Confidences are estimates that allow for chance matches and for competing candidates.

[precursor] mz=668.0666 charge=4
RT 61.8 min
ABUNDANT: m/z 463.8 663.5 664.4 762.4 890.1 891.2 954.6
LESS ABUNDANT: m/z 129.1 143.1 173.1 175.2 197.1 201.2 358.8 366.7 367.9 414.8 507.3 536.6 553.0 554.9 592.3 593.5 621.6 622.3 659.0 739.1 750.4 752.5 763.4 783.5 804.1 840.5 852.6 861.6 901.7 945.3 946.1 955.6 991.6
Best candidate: (-17.03)-QLTEHAVEGDCDFHILKQDGQFR, very strong, 99%
Formula: C116H173N33O38S; Calculated monoisotopic mass: 2668.2340 Da; Mass error: +1.2 ppm; Matched intensity: 55%; Bonds covered: 15 of 22; Protein's organism: Mus musculus; Neutral mass: 2668.237 Da
Annotation: 175.2 = y(1)+ | 197.1 = a(2)+ | 463.8 = y(11)+++ | 507.3 = y(4)+ | 536.6 = y(13)+++ | 553.0 = y(9)++ | 592.3 = b(5)+ | 621.6 = y(10)++ | 622.3 = y(5)+ | 739.1 = y(19)+++ | 750.4 = y(6)+ | 752.5 = y(12)++ | 762.4 = b(7)+ | 763.4 = b(7)+ isotope | 783.5 = b(14)++ | 804.1 = y(13)++ | 852.6 = y(14)-H2O++ | 861.6 = y(14)++ | 890.1 = y(15)++ | 954.6 = y(16)++ | 991.6 = y(8)+

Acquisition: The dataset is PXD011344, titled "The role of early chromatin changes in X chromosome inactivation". Species of origin: Mus musculus. Experimental condition: strain: TX1072 female embryonic stem cell line or derived clone; material: embryonic stem cell nuclear extract; extract: anti-FLAG immunoprecipitation, on-bead digest. Digested with trypsin. MS instrument: Orbitrap Fusion | fragmentation: HCD. The fragment scans are low resolution (about ±0.5 m/z).